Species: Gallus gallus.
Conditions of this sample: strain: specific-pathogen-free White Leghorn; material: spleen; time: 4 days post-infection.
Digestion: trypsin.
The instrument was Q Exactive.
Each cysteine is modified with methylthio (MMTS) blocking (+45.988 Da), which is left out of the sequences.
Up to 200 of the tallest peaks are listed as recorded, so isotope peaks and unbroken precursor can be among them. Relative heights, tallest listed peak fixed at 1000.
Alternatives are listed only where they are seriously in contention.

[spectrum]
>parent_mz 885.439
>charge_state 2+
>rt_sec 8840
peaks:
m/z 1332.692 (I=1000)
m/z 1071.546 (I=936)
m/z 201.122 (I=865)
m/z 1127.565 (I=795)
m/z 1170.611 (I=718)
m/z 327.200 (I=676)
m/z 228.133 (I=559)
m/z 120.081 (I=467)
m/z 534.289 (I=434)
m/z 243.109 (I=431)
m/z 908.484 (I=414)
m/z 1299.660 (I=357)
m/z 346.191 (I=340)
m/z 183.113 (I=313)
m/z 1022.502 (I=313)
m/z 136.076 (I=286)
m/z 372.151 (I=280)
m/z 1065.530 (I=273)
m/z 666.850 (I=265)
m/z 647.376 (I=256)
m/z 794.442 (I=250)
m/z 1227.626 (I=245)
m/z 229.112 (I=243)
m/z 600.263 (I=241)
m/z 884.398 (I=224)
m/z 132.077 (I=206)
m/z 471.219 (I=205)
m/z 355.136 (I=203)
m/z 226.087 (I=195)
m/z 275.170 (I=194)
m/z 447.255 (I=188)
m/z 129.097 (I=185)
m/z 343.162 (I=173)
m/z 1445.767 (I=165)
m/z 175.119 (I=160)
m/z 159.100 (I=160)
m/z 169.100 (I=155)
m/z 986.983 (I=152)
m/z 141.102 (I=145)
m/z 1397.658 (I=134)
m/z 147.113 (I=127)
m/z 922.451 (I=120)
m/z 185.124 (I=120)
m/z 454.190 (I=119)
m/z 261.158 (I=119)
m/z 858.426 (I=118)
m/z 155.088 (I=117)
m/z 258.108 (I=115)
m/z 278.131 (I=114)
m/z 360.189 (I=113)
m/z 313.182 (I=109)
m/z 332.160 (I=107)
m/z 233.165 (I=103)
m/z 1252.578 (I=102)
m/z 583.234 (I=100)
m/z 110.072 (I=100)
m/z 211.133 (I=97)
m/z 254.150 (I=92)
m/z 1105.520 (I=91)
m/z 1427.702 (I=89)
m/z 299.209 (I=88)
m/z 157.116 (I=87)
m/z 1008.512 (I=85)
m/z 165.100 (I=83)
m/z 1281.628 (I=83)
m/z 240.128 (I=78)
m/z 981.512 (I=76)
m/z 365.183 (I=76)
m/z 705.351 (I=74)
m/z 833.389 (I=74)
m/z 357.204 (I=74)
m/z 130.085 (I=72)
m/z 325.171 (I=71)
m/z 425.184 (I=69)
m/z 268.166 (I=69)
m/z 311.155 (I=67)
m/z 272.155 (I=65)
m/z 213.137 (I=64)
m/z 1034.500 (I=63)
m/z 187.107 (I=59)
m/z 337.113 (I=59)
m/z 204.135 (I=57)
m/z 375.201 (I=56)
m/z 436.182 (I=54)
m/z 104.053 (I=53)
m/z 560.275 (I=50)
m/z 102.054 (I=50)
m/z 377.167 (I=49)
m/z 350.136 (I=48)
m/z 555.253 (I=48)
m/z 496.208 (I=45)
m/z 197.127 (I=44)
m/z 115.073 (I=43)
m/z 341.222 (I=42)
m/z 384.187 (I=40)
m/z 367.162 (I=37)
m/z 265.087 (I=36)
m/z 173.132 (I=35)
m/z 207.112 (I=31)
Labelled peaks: 147.113 y1+, 275.170 y3+, 447.255 y5+, 534.289 y6+, 647.376 y7+, 794.442 y8+, 908.484 y9+, 1071.546 y10+, 1170.611 y11+, 1299.660 y12+, 343.162 b3+, 471.219 b4+, 600.263 b5+, 130.085 y1-NH3+, 705.351 y13-H2O++, 454.190 b4-NH3+, 583.234 b5-NH3+, 201.122 a2+, 372.151 internal NQE, 375.201 internal NFL, 425.184 internal YNF, 102.054 Imm-E, 120.081 Imm-F, 136.076 Imm-Y
Peptide call: DINQEVYNFLSTAGAK (confidence 0.99)
Calculated mass: 1768.8632 Da; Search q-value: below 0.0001; Protein match: Aconitate hydratase, mitochondrial (ACO2, Q8AYI3); Position in protein: 147-162; Observed mass: 1768.863 Da